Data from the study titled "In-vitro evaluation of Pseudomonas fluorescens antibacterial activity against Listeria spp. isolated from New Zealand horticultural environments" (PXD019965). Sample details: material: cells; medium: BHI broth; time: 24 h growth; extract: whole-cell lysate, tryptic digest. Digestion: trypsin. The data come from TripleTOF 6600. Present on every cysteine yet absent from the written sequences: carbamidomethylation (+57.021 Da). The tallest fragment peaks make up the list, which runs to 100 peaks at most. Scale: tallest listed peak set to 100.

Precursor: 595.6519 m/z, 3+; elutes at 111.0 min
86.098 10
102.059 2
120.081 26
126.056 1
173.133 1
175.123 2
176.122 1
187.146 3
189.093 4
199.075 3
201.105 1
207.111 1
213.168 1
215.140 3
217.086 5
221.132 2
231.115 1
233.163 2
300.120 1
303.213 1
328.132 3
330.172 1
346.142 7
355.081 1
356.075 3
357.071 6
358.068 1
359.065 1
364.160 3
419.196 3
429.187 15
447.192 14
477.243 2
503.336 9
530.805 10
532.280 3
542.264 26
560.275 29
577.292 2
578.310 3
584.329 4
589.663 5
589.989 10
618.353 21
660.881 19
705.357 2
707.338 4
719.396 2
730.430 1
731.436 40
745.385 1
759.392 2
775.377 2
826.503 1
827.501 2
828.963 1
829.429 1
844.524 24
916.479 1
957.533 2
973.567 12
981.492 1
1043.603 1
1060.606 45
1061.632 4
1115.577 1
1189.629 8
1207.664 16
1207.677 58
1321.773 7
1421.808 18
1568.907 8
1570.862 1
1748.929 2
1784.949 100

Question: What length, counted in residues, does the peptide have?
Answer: A total of 15 residues.

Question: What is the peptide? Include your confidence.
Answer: ESFTLFSELLDSIKR
Probability correct: 0.99
Could also be: none

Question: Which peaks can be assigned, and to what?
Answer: 303.213 is y2 | 503.336 is y4 | 618.353 is y5 | 731.436 is y6 | 844.524 is y7 | 973.567 is y8 | 1060.606 is y9 | 530.805 is y9²⁺ | 1207.664 is y10 | 660.881 is y11²⁺ | 1421.808 is y12 | 826.503 is y7-H2O | 827.501 is y7-NH3 | 199.075 is b2-H2O | 346.142 is b3-H2O | 447.192 is b4-H2O | 560.275 is b5-H2O | 707.338 is b6-H2O | 589.989 is precursor-NH3³⁺ | 1784.949 is precursor | 187.146 is internal TL-CO | 215.140 is internal TL | 86.098 is immonium L/I | 120.081 is immonium F